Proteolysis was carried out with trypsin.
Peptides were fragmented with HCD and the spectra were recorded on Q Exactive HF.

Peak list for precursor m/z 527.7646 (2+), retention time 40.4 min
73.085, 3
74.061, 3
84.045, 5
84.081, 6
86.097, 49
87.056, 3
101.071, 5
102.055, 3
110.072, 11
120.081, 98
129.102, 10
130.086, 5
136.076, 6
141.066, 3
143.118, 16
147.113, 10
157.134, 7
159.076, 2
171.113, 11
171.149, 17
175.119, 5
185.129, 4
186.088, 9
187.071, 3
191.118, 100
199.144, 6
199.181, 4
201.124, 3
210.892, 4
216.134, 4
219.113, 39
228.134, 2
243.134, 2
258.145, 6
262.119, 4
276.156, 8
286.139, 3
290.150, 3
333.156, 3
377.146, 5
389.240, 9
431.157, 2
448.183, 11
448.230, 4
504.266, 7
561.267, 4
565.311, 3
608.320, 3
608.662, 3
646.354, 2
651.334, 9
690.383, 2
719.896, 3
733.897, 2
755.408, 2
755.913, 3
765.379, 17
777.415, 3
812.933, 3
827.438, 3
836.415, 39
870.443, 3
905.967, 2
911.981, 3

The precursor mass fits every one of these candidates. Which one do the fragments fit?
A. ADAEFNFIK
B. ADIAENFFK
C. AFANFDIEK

It's C: AFANFDIEK.

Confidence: confident, 99%
Matched peaks: 84.045: imm(E-H2O) | 84.081: imm(K-NH3) | 86.097: imm(L/I) | 87.056: imm(N) | 102.055: imm(E) | 120.081: imm(F) | 129.102: y1-H2O | 130.086: y1-NH3 | 147.113: y1 | 186.088: internal-AN | 191.118: a2 | 219.113: b2 | 243.134: internal-IE | 258.145: y2-H2O | 262.119: internal-NF | 276.156: y2 | 290.150: b3 | 333.156: internal-FAN | 377.146: internal-NFD | 389.240: y3 | 448.183: internal-ANFD | 504.266: y4 | 651.334: y5 | 765.379: y6 | 836.415: y7